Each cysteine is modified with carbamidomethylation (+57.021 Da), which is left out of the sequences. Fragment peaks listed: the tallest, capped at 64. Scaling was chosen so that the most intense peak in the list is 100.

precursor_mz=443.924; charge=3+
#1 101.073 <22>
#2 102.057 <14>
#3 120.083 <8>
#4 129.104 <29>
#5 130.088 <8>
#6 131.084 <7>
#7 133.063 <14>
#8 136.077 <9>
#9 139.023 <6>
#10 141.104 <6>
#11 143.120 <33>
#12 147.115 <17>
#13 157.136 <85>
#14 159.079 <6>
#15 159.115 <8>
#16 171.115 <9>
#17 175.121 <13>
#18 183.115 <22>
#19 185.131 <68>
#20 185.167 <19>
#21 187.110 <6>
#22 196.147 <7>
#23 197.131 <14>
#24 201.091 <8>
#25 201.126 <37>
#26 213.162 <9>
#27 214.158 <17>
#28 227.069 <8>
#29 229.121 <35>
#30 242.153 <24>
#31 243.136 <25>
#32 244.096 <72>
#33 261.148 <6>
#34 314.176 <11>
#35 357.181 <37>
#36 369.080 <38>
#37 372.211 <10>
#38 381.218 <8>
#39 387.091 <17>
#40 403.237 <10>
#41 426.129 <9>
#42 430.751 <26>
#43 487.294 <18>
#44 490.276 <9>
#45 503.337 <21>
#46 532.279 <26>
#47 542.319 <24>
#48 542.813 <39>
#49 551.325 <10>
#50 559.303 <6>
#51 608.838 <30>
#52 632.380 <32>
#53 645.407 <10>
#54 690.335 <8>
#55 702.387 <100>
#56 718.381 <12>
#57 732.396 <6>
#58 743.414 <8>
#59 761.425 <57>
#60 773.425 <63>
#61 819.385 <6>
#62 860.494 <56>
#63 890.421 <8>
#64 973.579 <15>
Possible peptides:
- LDQIVEESLRK (almost certain)
PTMs: none
Formula: C57H100N16O20
Calculated mass: 1328.7300 Da
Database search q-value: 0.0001
Protein: Phosphate ABC transporter ATP-binding protein PstB (pstB, A0AAW9K905)
Measured neutral mass: 1328.750 Da
Stretches of unproven order: S8-R10
Matched peaks:
Q immonium	101.073
E immonium	102.057
y1-H2O	129.104
y1-NH3	130.088
y1	147.115
a2	201.126
b2	229.121
b3	357.181
y6-H2O²⁺	372.211
y6²⁺	381.218
y7²⁺	430.751
y8²⁺	487.294
y4	503.337
y9-H2O²⁺	542.319
y9-NH3²⁺	542.813
y9²⁺	551.325
y10²⁺	608.838
y5	632.380
y6-H2O	743.414
y6	761.425
y7	860.494
y8	973.579

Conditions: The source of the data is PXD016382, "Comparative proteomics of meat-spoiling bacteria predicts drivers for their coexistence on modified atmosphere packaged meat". Conditions of this sample: material: bacterial cells; medium: meat simulation medium; time: exponential growth phase. Digest: trypsin. Measured on Q Exactive HF-X (HCD).